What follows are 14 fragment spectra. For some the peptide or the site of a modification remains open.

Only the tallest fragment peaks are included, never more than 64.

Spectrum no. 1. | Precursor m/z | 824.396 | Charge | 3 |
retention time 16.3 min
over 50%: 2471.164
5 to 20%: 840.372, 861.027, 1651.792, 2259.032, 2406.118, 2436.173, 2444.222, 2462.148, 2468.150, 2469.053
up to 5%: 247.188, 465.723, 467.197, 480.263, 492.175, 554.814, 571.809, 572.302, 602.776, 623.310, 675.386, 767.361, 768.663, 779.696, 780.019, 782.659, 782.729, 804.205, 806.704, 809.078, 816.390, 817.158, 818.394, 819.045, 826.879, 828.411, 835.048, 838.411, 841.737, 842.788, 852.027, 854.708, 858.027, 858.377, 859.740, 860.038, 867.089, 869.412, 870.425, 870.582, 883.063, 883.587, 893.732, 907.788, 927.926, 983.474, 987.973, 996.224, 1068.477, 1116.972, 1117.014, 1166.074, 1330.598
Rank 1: VLH(+57.02)EAEGHIVTC(+57.02)ETNTGEVYR (15%) / VLHEAEGH(+57.02)IVTC(+57.02)ETNTGEVYR (10%) / anything else (75%)
The peaks do not settle the modification site.
Identified fragments, taking the likeliest candidate:
b(8)^2+	465.723
b(10)^2+	571.809
y(5)	623.310
parent-H2O^3+	818.394
y(7)	838.411
y(9)	1068.477
y(19)	2259.032
parent	2471.164

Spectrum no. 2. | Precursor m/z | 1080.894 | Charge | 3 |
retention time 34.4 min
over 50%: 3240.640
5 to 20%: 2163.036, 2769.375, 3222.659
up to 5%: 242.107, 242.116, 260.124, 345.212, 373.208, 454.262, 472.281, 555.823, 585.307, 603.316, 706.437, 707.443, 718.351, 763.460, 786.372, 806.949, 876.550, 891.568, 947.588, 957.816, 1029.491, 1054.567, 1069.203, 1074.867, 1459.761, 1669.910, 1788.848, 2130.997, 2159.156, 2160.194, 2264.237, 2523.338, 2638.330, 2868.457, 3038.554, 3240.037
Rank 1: TTGIVMDSGDGVTHTVPIYEGYALPH(+57.02)AILR (35%) / anything else (65%)
Identified fragments:
b(3)-H2O	242.116
b(3)	260.124
a(4)	345.212
b(4)	373.208
b(5)-H2O	454.262
b(5)	472.281
y(9)^2+	555.823
b(6)-H2O	585.307
b(6)	603.316
b(7)	718.351
y(6)	763.460
b(16)^2+	786.372
y(7)	876.550
y(8)	947.588
y(18)^2+	1054.567
parent-H2O^3+	1074.867
y(12)	1459.761
y(14)	1669.910
b(21)	2130.997
y(20)	2264.237
y(23)	2523.338
y(24)	2638.330
y(25)	2769.375
y(26)	2868.457
y(28)	3038.554
parent	3240.640

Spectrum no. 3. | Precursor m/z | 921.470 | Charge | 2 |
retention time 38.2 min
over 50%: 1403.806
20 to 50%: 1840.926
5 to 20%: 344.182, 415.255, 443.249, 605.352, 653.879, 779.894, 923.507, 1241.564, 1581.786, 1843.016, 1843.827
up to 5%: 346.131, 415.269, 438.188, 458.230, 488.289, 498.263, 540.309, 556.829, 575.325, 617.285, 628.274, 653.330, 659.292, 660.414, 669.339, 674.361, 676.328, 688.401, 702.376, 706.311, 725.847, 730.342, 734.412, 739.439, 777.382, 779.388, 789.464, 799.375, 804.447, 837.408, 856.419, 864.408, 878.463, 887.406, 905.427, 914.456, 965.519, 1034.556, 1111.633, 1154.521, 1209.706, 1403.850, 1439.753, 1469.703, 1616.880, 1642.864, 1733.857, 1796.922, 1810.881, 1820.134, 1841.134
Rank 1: LFIGGLSFETTDE(+57.02)SLR (20%) / LFIGGLSFETTD(+57.02)ESLR (15%) / anything else (65%)
The peaks do not settle the modification site.
Identified fragments, taking the likeliest candidate:
b(5)	488.289
y(5)-NH3	659.292
a(7)	660.414
y(5)	676.328
b(7)	688.401
y(13)-H2O^2+	725.847
y(6)	777.382
y(15)-NH3^2+	856.419
y(9)	1154.521
y(10)	1241.564
y(14)	1581.786

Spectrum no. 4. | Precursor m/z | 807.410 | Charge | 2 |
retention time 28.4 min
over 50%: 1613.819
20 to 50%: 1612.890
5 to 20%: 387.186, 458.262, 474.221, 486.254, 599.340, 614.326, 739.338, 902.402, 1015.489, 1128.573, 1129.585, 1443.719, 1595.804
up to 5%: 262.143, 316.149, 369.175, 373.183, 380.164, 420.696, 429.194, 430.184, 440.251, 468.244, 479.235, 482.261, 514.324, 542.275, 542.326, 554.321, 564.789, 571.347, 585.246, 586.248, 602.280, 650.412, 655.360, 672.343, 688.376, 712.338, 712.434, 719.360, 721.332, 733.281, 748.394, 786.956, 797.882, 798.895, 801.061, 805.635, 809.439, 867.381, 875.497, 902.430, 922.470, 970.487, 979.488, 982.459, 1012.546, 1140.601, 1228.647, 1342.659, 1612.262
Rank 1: GLTDVILYHQPDDK (99%)
Identified fragments:
y(2)	262.143
internal TDV	316.149
b(4)-H2O	369.175
b(4)	387.186
a(5)	458.262
b(5)-H2O	468.244
y(4)	474.221
b(5)	486.254
internal LYHQ	542.275
y(9)^2+	564.789
a(6)	571.347
y(5)-NH3	585.246
b(6)	599.340
y(5)	602.280
y(10)^2+	614.326
b(7)	712.434
y(6)-H2O	721.332
y(6)	739.338
parent-NH3^2+	798.895
b(8)	875.497
y(7)	902.402
b(9)	1012.546
y(8)	1015.489
y(9)	1128.573
y(9) iso1	1129.585
b(10)	1140.601
y(11)	1342.659
y(12)	1443.719
parent	1613.819

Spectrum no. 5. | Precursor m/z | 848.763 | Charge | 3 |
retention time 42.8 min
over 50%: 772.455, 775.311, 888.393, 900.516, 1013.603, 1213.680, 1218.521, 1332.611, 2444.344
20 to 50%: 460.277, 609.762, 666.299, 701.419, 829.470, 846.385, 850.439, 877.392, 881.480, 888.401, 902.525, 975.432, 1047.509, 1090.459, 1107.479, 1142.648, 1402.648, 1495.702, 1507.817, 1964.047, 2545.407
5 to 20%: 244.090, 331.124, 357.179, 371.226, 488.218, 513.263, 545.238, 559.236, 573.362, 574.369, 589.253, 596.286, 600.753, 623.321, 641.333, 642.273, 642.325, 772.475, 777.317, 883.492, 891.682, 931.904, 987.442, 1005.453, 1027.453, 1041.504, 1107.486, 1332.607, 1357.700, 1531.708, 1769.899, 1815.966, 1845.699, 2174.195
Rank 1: LE(+57.02)GDSTDLSDQIAELQAQIAELK (35%) / (+57.02)-LEGDSTDLSDQIAELQAQIAELK (25%) / LEGD(+57.02)STDLSDQIAELQAQIAELK (5%) / anything else (35%)
The peaks do not settle the modification site.
Identified fragments, taking the likeliest candidate:
internal SDQ	331.124
b(3)	357.179
y(3)-H2O	371.226
y(4)	460.277
b(5)	559.236
y(5)	573.362
b(6)-H2O	642.273
y(6)	701.419
y(7)	772.455
b(7)	775.311
y(8)-NH3	883.492
b(8)	888.393
y(8)	900.516
b(9)	975.432
y(9)	1013.603
b(10)	1090.459
y(10)	1142.648
y(11)	1213.680
b(11)	1218.521
b(13)	1402.648

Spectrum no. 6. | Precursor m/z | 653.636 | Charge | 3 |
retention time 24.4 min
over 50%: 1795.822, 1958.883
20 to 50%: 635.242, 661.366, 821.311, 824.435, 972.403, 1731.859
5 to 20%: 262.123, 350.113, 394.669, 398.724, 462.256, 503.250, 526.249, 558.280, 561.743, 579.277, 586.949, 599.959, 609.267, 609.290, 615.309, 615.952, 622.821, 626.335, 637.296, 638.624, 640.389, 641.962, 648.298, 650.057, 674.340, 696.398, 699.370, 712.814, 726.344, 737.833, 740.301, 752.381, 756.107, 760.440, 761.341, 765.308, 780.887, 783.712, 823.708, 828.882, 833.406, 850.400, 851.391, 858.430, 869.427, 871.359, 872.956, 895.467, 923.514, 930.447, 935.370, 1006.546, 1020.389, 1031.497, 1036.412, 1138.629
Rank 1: YPIEHGIITNWDDM(+15.99)E(-18.01)K (15%) / YPIEHGIITNWDD(-18.01)M(+15.99)EK (10%) / YPIEHGIITNWD(-18.01)DM(+15.99)EK (10%) / anything else (65%)
The peaks do not settle the modification site.
Identified fragments, taking the likeliest candidate:
b(8)^2+	462.256
b(4)	503.250
y(5)	635.242
y(6)	821.311
b(14)^2+	851.391
y(7)-CH4SO	871.359
b(8)	923.514
y(7)	935.370
b(9)-H2O	1006.546
y(8)	1036.412
y(15)	1795.822

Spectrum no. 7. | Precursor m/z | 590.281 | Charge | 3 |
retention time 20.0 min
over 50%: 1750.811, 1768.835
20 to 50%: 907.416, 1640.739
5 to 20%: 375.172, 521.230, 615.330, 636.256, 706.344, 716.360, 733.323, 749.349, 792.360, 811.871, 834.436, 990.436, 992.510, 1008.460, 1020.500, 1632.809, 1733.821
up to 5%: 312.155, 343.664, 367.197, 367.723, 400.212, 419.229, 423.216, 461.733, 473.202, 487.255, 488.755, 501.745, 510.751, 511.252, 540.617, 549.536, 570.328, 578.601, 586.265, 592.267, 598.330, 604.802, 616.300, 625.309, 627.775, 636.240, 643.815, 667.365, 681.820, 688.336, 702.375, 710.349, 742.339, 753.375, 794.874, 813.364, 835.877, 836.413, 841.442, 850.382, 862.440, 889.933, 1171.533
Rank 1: KGAD(-18.01)IMYTGTLDC(+57.02)WR (75%) / anything else (25%)
Identified fragments:
y(5)^2+	375.172
b(10)-H2O^2+	501.745
b(10)^2+	510.751
b(10)^2+ iso1	511.252
y(3)	521.230
y(9)^2+	586.265
b(12)-NH3^2+	616.300
y(4)	636.256
y(5)	749.349
y(13)^2+	792.360
y(14)-H2O^2+	811.871
y(6)	850.382
y(7)	907.416
y(8)-H2O	990.436
y(8)	1008.460
b(10)	1020.500
y(9)	1171.533
y(14)	1640.739
parent	1768.835

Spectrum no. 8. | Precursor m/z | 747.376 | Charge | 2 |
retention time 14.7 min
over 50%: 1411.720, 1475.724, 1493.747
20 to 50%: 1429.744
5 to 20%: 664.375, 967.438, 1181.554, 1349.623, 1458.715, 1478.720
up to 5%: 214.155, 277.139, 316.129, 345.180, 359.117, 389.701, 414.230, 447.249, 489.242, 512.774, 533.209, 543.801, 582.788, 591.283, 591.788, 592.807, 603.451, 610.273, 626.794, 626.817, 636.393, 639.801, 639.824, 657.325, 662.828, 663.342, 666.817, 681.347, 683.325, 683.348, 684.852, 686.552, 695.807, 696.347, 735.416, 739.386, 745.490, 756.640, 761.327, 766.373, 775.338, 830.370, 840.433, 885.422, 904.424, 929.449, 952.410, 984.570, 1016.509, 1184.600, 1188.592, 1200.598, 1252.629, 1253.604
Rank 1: QIATLHAQVTDM(+15.99)K, carrying a sodium ion in place of a proton (+21.982 Da) at an undetermined site (40%) / anything else (60%)
Identified fragments:
a(2)	214.155
b(4)	414.230
y(10)^2+	591.283
b(11)-H2O^2+	591.788
y(11)^2+	626.794
b(6)	664.375
y(12)^2+	683.348
b(7)	735.416
y(7)-CH4SO	766.373
y(7)	830.370
y(8)	967.438
y(9)-CH4SO	1016.509
y(10)	1181.554
y(11)-CH4SO	1188.592
b(11)	1200.598
parent	1493.747

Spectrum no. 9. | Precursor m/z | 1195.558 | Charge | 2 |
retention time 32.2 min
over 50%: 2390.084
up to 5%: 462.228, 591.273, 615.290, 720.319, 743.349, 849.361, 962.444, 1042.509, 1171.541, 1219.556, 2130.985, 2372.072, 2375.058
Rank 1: MQQNIQE(+57.02)LEEQLEEEESAR (65%) / MQQNIQELE(+57.02)EQLEEEESAR (10%) / anything else (25%)
The peaks do not settle the modification site.
Identified fragments, taking the likeliest candidate:
y(4)	462.228
y(5)	591.273
b(5)	615.290
y(6)	720.319
b(6)	743.349
y(7)	849.361
y(8)	962.444
b(8)	1042.509
b(9)	1171.541
y(10)	1219.556
y(17)	2130.985
parent	2390.084

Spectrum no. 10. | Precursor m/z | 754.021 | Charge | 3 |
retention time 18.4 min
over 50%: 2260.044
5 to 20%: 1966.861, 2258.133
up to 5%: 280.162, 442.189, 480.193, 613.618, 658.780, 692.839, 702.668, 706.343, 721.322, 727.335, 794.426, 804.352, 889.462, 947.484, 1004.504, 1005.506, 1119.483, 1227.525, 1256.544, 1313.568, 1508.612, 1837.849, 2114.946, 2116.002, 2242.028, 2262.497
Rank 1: (+57.02)-ASFNHFDKDHGGALGPEEFK (25%) / ASFNH(+57.02)FDKDHGGALGPEEFK (10%) / anything else (65%)
The peaks do not settle the modification site.
Identified fragments, taking the likeliest candidate:
y(13)^2+	692.839
y(6)	706.343
b(13)^2+	721.322
y(9)	947.484
y(10)	1004.504
y(10) iso1	1005.506
b(9)	1119.483
b(10)	1256.544
b(11)	1313.568
b(17)	1837.849
b(18)	1966.861
y(19)-NH3	2114.946
parent	2260.044

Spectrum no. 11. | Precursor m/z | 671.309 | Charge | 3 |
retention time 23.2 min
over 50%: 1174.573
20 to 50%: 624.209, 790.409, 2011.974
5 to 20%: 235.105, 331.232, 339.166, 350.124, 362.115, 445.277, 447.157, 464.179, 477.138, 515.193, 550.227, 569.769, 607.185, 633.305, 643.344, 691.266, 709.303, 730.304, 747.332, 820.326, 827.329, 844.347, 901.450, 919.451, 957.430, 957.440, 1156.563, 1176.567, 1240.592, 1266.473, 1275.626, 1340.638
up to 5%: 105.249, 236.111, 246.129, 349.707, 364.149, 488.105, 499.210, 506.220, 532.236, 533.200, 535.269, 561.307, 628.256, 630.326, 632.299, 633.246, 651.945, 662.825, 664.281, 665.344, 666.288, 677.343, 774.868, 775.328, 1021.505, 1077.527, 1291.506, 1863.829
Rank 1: FDSNC(+57.02)ITPGTEFM(+15.99)ARLH (99%)
Identified fragments:
a(2)	235.105
internal SNC(+57.02)	362.115
b(4)-NH3	447.157
b(4)	464.179
b(5)-NH3	607.185
b(5)	624.209
y(5)	643.344
y(13)^2+	774.868
y(6)	790.409
b(7)-H2O	820.326
y(7)-H2O	901.450
y(7)	919.451
y(9)	1077.527
y(10)-H2O	1156.563
y(10)	1174.573
y(11)	1275.626

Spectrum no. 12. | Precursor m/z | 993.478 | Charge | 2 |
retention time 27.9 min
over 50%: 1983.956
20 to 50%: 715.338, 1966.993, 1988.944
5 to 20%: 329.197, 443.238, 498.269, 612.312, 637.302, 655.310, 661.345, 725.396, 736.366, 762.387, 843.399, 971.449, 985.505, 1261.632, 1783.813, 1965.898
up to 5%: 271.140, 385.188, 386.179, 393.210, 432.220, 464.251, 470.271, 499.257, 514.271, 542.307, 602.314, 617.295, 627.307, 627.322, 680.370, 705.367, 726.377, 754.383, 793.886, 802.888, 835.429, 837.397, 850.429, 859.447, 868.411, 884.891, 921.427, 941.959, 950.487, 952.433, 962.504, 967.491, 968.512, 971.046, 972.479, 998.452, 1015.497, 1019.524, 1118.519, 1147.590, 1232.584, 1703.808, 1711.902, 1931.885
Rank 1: SLGYAYVNFQQPADAE(+57.02)R (35%) / anything else (65%)
Identified fragments:
y(3)	432.220
b(6)-H2O	637.302
b(6)	655.310
y(6)	715.338
b(7)-H2O	736.366
b(7)	754.383
y(7)	843.399
b(8)	868.411
y(15)-NH3^2+	884.891
y(8)	971.449
b(9)-NH3	998.452
b(9)	1015.497
y(9)	1118.519
y(10)	1232.584

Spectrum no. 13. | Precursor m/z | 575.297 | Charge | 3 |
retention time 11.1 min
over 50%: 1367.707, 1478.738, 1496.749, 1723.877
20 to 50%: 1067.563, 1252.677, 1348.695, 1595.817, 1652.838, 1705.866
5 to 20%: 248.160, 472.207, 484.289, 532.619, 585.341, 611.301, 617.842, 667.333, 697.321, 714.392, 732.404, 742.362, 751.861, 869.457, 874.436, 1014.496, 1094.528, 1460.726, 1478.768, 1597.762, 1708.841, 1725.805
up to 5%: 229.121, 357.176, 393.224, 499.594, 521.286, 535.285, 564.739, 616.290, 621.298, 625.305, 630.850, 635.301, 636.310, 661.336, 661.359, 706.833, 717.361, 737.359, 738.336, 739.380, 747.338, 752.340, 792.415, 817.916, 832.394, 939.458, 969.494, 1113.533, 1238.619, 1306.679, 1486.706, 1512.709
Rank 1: AGVEN(+0.98)GKPTHFTVHTK (99%)
Identified fragments:
y(2)	248.160
b(4)	357.176
b(5)	472.207
y(4)	484.289
y(5)	585.341
y(11)-H2O^2+	617.842
b(13)-H2O^2+	661.336
y(6)-H2O	714.392
y(6)	732.404
y(15)-H2O^2+	817.916
y(7)	869.457
y(9)	1067.563
y(11)	1252.677
y(12)	1367.707
y(13)-H2O	1478.738
y(13)	1496.749
y(14)	1595.817
y(15)	1652.838
parent	1723.877

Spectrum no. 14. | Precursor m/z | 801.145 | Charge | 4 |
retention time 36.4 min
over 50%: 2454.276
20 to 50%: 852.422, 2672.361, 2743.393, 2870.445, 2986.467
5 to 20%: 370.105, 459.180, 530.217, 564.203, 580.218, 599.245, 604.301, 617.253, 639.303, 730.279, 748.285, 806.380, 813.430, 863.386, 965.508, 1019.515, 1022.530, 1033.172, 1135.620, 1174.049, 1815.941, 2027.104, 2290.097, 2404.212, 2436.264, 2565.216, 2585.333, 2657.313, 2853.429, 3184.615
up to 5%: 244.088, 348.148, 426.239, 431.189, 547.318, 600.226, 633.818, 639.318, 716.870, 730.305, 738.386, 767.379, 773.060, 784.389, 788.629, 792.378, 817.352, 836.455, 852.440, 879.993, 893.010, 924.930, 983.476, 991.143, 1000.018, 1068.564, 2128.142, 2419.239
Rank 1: NTDQASMPDNTAAQKVSH(+57.02)LLGINVTDFTR (25%) / NTDQASMPDNTAAQK(+57.02)VSHLLGINVTDFTR (10%) / anything else (65%)
The peaks do not settle the modification site.
Identified fragments, taking the likeliest candidate:
a(4)	431.189
b(4)	459.180
b(5)	530.217
b(6)-H2O	599.245
b(6)-NH3	600.226
b(6)	617.253
y(5)	639.303
b(7)-H2O	730.279
y(6)	738.386
b(7)	748.285
y(7)	852.422
y(8)	965.508
y(9)	1022.530
y(10)	1135.620
y(18)	2027.104
y(19)	2128.142
y(22)-H2O	2436.264
y(22)	2454.276
y(23)	2585.333
y(24)	2672.361
y(25)	2743.393
y(26)-H2O	2853.429
y(27)	2986.467

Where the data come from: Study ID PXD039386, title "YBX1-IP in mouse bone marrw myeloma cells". Species: Mus musculus. Experimental condition: material: bone marrow myeloma cells; treatment: immunoprecipitation with anti-YBX1 antibody; extract: YBX1 immunoprecipitate, in-gel trypsin digest. The digest was prepared with trypsin. Instrument used: Q Exactive HF. Fragmentation used: CID.